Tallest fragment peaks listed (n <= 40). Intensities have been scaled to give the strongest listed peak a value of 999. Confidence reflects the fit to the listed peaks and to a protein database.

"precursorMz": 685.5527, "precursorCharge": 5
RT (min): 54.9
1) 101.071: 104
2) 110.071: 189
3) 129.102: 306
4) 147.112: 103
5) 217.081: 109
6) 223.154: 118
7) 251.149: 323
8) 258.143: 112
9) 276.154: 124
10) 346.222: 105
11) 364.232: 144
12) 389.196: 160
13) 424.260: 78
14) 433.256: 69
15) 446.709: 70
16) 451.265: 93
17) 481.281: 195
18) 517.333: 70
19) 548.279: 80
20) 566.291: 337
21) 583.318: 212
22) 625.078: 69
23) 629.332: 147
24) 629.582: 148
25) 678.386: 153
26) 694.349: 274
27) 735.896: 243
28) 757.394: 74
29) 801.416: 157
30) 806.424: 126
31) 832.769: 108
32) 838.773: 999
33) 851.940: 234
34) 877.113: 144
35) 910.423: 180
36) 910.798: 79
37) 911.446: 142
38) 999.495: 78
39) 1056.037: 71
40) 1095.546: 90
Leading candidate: HLLSDQTDPFNRSPLTMDQIRPNTELKEK
Match confidence: 0.99
Other contenders: n/a
Modified residues: none; Calculated monoisotopic mass: 3422.7253 Da; Precursor mass error: +0.5 ppm; Matched intensity: 80%; Backbone bonds with an ion: 16 of 28; Protein: Ubiquitin conjugation factor E4 A (UBE4A, Q14139); Observed mass: 3422.727 Da
Peak assignments:
101.07 imm(Q)
110.07 imm(H)
129.10 y1-H2O
147.11 y1
217.08 int. TD
223.15 a2
251.15 b2
258.14 y2-H2O
276.15 y2
346.22 b3-H2O
364.23 b3
389.20 b7-H2O++
433.26 b4-H2O
446.71 b8-H2O++
451.27 b4
517.33 y4
548.28 b5-H2O
566.29 b5
678.39 y11++
694.35 b6
735.90 y12++
757.39 y19+++
801.42 y13++
806.42 y20+++
838.77 y21+++
851.94 y14++
877.11 y22+++
910.42 b8
910.80 y23+++

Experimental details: Origin (species): Homo sapiens. Cleaved with trypsin. Fragmentation used: HCD.